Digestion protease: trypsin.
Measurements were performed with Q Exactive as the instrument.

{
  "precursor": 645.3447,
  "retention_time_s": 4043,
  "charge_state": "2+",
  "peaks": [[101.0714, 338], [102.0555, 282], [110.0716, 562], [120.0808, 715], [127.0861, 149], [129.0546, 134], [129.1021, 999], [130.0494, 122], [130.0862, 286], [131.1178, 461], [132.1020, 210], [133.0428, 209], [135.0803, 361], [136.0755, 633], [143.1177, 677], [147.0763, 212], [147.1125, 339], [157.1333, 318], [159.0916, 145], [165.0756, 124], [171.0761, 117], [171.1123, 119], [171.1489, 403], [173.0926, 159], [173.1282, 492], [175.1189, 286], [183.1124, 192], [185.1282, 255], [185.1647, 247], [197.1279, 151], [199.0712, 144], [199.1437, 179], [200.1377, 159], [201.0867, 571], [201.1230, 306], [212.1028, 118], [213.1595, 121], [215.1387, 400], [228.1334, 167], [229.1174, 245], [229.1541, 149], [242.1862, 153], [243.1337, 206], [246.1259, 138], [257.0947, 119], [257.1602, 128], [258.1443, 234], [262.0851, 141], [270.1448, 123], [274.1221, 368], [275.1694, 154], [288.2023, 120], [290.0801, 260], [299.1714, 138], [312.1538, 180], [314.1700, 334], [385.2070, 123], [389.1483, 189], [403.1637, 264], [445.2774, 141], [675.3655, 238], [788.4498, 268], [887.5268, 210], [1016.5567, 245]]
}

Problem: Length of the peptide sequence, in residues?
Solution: Peptide length = 11 residues.

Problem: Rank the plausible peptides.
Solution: IC[Carbamidomethyl]EVITEAVQK 99%

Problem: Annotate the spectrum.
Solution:
129.1021	y(1)-H2O
274.1221	b(2)
147.1125	y(1)
101.0714	Q immonium
130.0862	y(1)-NH3
102.0555	E immonium
788.4498	y(7)
403.1637	b(3)
1016.5567	y(9)
675.3655	y(6)
258.1443	y(2)-NH3
887.5268	y(8)
133.0428	C(cam) immonium
275.1694	y(2)
445.2774	y(4)
246.1259	a(2)
257.1602	y(2)-H2O

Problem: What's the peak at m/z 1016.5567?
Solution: m/z 1016.5567 is assigned as y(9), that is, the last 9 residues (EVITEAVQK), charge 1+.

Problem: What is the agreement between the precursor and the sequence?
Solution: Against the calculated m/z of 645.3421, the error is +4.0 ppm.

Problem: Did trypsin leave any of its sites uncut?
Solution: No, none.

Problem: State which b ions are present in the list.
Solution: b2 and b3.